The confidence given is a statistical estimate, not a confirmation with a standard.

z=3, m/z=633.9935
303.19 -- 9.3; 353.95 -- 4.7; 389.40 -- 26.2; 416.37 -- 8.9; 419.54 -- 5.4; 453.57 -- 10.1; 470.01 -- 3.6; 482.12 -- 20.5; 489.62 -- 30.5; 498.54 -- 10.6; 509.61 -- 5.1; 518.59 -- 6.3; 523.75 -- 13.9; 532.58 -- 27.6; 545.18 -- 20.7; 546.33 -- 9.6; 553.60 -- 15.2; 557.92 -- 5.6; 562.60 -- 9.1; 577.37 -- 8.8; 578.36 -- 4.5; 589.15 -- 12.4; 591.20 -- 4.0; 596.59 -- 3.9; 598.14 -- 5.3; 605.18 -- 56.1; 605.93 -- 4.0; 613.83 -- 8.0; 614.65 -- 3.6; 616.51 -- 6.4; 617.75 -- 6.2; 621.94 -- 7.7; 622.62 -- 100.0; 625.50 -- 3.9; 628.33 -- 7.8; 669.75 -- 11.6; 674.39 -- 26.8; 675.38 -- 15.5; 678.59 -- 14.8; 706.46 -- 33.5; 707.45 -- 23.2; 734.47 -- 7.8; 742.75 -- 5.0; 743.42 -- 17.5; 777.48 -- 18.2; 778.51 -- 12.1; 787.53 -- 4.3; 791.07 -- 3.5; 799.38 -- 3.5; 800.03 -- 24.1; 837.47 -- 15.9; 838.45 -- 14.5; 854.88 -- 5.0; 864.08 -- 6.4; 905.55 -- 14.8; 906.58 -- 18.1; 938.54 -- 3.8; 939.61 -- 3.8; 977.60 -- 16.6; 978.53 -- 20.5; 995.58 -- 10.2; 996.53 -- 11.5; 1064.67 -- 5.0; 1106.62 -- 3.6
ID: [TMT6plex]-YLAEAQGTYEELQR
Confidence: 99%
Modified residues: a TMT 6/10/11-plex tag on the N-terminus
Calculated monoisotopic mass: 1898.9577 Da
Explained intensity: 43%
Bonds covered: 10 of 13
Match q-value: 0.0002
From protein: DNA polymerase subunit gamma-1 (POLG, P54098)
Location: 444-457
Species: Homo sapiens
Measured neutral mass: 1898.959 Da
Order not shown by the fragments: Y1-A3, Q13-R14
Fragment ions: [(303.19, "y2"), (416.37, "y3"), (674.39, "y5"), (837.47, "y6"), (938.54, "y7"), (470.01, "y7++"), (995.58, "y8"), (498.54, "y8++"), (562.60, "y9++"), (577.37, "b3"), (706.46, "b4"), (777.48, "b5"), (389.40, "b5++"), (905.55, "b6"), (482.12, "b7++"), (532.58, "b8++"), (613.83, "b9++"), (678.59, "b10++"), (799.38, "b12++"), (978.53, "y8-NH3"), (605.18, "b9-H2O++"), (675.38, "y5 iso1")]

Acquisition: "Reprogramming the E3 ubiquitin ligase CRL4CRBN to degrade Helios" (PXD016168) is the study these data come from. The sample was sourced from Homo sapiens. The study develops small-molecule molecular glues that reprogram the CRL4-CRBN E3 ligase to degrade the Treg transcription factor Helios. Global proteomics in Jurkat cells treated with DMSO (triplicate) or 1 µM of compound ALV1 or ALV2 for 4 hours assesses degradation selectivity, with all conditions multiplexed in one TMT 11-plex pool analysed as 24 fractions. Recorded for this sample: run type: fraction series; strain: Jurkat; material: cells; health: T-cell acute lymphoblastic leukemia cell line; time: 4 hours; tmt channels: vehicle (DMSO) x3, ALV1 1 µM, ALV2 1 µM; fraction: 15. Proteolysis was carried out with trypsin. Instrument: Orbitrap Fusion Lumos; fragmentation: CID. Fragment masses are of low resolution, good to about 0.5 m/z.